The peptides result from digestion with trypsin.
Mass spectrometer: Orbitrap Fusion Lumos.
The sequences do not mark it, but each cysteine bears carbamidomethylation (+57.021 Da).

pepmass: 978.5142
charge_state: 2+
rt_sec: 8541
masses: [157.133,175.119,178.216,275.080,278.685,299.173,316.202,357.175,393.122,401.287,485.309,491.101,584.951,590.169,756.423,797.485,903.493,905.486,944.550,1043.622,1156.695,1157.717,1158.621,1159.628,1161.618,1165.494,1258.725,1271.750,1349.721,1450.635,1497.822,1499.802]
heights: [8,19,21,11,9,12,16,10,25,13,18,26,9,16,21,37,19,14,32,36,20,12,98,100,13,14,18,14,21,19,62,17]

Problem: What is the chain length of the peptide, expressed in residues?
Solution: 17 amino acid residues.

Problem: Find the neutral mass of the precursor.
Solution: Computed: 1955.014 Da. Method: (m/z − 1.00728) × 2.

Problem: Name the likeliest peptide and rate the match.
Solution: AINCPEDIVFPALDILR
Certainty: near certain, 99%

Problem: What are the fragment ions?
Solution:
175.119 y1
401.287 y3
797.485 y7
944.550 y8
1043.622 y9
1156.695 y10
1271.750 y11
1497.822 y13
299.173 b3
157.133 a2

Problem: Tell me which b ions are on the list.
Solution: b3.

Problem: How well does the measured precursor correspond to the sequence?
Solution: Calc. m/z 978.5166, error -2.4 ppm.

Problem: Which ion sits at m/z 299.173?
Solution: The peak at m/z 299.173 is the ion b3, which here means the first 3 residues (AIN), charge 1+.

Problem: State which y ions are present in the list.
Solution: y1, y3, y7, y8, y9, y10, y11 and y13.